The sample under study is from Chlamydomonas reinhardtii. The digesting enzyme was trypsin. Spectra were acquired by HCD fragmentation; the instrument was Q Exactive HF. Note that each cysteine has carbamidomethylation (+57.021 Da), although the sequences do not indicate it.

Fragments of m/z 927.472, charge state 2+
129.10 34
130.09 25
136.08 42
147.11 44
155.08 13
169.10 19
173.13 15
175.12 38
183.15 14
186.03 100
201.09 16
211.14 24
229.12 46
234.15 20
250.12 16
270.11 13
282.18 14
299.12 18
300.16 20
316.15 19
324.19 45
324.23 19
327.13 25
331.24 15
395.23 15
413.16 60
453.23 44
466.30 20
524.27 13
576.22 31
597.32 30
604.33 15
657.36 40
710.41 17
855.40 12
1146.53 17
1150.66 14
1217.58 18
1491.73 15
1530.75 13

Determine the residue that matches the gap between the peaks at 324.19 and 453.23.
Observed 129.04, residue mass 129.04, matched to glutamate (E).

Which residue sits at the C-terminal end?
Lysine, symbol K.

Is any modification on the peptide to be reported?
The answer is yes: cyclisation to pyroglutamate on the N-terminus.

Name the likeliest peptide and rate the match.
(pyro)-QLVEALAQTRPGEDESK, 0.99

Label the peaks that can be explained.
y1-H2O: 129.10
y1-NH3: 130.09
y1: 147.11
y2: 234.15
int(VEA): 300.16
b3: 324.19
b4: 453.23
b5: 524.27
y10: 1146.53
y11: 1217.58
b14: 1491.73
y14: 1530.75

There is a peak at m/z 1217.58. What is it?
The signal at m/z 1217.58 corresponds to y11, namely the last 11 residues (AQTRPGEDESK), charge 1+.

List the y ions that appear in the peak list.
y1, y2, y10, y11 and y14.

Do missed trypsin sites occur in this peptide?
It has none.

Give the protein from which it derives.
Uncharacterized protein (CHLRE_03g156700v5, A0A2K3DW27), residues 75 to 91.